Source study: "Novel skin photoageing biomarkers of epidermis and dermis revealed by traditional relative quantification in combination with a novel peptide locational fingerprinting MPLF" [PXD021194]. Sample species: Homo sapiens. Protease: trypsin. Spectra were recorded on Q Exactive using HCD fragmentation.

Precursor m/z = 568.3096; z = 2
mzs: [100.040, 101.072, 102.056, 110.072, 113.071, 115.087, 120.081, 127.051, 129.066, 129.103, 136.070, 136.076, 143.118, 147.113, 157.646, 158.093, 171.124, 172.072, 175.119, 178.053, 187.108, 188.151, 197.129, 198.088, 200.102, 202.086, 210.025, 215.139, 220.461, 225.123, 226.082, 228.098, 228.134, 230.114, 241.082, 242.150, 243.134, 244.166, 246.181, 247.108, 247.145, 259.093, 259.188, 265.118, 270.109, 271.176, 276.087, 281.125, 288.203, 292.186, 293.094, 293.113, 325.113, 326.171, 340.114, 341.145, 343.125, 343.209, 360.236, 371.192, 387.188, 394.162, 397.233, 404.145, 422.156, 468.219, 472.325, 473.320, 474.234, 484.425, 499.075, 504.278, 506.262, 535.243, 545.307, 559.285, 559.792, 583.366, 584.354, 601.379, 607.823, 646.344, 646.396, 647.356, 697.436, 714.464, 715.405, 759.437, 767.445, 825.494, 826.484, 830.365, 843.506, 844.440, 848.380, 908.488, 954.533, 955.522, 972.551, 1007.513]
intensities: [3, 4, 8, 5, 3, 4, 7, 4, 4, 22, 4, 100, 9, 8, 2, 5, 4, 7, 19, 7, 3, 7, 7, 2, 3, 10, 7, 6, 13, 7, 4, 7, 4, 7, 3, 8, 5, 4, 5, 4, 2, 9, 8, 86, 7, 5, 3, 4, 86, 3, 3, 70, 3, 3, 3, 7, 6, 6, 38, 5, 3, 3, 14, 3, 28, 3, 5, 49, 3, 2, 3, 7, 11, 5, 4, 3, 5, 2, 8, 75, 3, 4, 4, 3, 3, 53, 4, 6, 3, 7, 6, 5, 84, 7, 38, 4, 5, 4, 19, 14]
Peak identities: y1 = 175.119 | y2 = 288.203 | y4 = 472.325 | y5 = 601.379 | y6 = 715.405 | y7 = 844.440 | y8 = 1007.513 | b4 = 535.243 | y1-NH3 = 158.093 | y2-NH3 = 271.176 | y5-H2O = 583.366 | y5-H2O^2+ = 292.186 | parent-NH3^2+ = 559.792 | Imm-E = 102.056 | Imm-Y = 136.076
Hits:
1. KYENELALR | 99%
PTMs: none
Monoisotopic mass: 1134.6033 Da
Mass error: +1.2 ppm
Intensity explained: 28%
Bonds covered: 7 of 8
Order not fixed by the main ion series: L6-A7